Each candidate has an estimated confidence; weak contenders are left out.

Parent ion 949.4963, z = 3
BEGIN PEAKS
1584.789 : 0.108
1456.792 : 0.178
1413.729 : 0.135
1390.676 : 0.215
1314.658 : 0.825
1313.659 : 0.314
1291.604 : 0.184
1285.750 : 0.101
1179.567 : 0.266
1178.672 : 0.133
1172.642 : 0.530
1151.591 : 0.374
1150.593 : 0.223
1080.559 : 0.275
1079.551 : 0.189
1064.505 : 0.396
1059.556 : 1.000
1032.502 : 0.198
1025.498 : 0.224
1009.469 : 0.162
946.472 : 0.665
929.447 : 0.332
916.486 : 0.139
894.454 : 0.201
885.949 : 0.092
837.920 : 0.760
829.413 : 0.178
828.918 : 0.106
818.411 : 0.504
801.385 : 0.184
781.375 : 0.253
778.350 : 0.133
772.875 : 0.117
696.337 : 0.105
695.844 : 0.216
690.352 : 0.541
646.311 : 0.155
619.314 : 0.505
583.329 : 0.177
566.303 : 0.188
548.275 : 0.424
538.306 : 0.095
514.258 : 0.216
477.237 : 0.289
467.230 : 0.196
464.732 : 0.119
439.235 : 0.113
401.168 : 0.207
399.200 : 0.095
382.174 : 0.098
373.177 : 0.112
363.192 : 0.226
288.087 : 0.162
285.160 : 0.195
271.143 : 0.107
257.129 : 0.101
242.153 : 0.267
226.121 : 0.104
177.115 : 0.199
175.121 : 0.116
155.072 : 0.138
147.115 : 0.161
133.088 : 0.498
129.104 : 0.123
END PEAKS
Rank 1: GDDLIVSHGN(deam)GPQVGNLLLQQAAANSEK
P(correct): 90%
Not ruled out: none found
Theoretical neutral mass: 2845.4206 Da; Share of listed intensity explained: 61%; Protein match: Carbamate kinase (arcC, A0AAW8RBD1); Protein positions: 43-70; Neutral mass: 2845.467 Da
Peak assignments: 1059.556 = y10, 837.920 = b17++, 946.472 = y9, 690.352 = y7, 1172.642 = y11, 619.314 = y6, 818.411 = y8, 548.275 = y5, 929.447 = y9-NH3, 477.237 = y4, 242.153 = internal LQ, 781.375 = b16++, 363.192 = y3, 695.844 = b14++, 514.258 = b5, 1390.676 = b14, 401.168 = b4, 894.454 = b18++, 285.160 = internal QVG, 801.385 = y8-NH3, 1291.604 = b13, 829.413 = b17-NH3++, 1456.792 = y14, 1009.469 = b10, 288.087 = b3, 147.115 = y1, 646.311 = b13++, 129.104 = y1-H2O, 464.732 = y9-H2O++, 373.177 = a4, 271.143 = internal VGN, 828.918 = b17-H2O++, 226.121 = internal PQ, 257.129 = internal QQ, 885.949 = b18-NH3++

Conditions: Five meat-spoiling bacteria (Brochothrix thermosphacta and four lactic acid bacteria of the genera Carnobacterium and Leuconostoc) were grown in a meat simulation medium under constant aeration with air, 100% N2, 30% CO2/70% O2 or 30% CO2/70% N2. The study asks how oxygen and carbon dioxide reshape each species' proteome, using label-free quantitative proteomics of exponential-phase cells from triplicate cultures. The sample: material: bacterial cells; medium: meat simulation medium; time: exponential growth phase. The protease used was trypsin. Instrument: Q Exactive HF-X (fragmentation by HCD).